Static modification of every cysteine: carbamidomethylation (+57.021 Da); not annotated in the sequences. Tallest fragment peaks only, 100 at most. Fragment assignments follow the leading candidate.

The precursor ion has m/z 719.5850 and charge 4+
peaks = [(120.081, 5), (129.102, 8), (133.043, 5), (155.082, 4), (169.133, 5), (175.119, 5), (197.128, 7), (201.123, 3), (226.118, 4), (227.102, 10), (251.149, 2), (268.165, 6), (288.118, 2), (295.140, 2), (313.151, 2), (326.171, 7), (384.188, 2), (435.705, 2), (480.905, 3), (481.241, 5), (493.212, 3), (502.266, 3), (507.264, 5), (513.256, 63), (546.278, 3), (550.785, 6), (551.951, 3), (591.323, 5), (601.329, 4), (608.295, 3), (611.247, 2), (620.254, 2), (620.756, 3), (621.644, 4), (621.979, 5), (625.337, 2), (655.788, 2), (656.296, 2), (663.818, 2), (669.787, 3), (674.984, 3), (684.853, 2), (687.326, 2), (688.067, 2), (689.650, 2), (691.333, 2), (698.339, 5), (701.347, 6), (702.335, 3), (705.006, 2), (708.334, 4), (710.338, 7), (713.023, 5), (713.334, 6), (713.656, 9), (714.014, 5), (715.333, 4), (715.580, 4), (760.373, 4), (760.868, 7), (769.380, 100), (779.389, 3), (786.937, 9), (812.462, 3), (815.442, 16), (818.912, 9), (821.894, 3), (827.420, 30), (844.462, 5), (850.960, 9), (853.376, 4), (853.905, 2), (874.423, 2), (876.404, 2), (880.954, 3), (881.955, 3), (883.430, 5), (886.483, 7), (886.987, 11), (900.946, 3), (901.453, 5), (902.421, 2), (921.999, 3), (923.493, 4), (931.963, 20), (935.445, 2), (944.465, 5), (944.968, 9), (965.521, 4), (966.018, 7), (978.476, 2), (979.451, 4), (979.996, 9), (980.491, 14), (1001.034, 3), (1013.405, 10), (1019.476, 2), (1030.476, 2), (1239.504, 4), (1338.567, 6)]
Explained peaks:
ion	m/z
y1	175.12
y10²⁺	550.79
y11²⁺	608.30
y13³⁺	480.91
y14²⁺	769.38
y14³⁺	513.26
y15²⁺	818.91
y15³⁺	546.28
y16²⁺	883.43
y17²⁺	931.96
y17³⁺	621.64
y18³⁺	674.98
b7	853.38
b8	1013.41
b10	1239.50
b10²⁺	620.25
b11	1338.57
b11²⁺	669.79
y12-NH3²⁺	663.82
y14-H2O²⁺	760.37
y14-NH3²⁺	760.87
y16-H2O²⁺	874.42
b10-H2O²⁺	611.25
p-NH3⁴⁺	715.33
internal-VP-CO	169.13
internal-VP	197.13
internal-SL	201.12
internal-PQ	226.12
internal-PE	227.10
internal-GASP	313.15
internal-PEV	326.17
F immonium	120.08
C(cam) immonium	133.04
y13³⁺ M+1	481.24
b10²⁺ M+1	620.76
y17³⁺ M+1	621.98
p-NH3⁴⁺ M+1	715.58
Leading candidate: MEKTESFCPEVPPQDCGASPRPSLR (0.90)
Explained intensity: 52% | Bond coverage: 9 of 24 | Neutral mass: 2874.311 Da | Residues the ladder does not order: M1-F7, P13-Q14, C16-L24

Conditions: Sample conditions: run type: standard. Fragmentation was carried out by HCD. Sample: chemically synthesised peptides.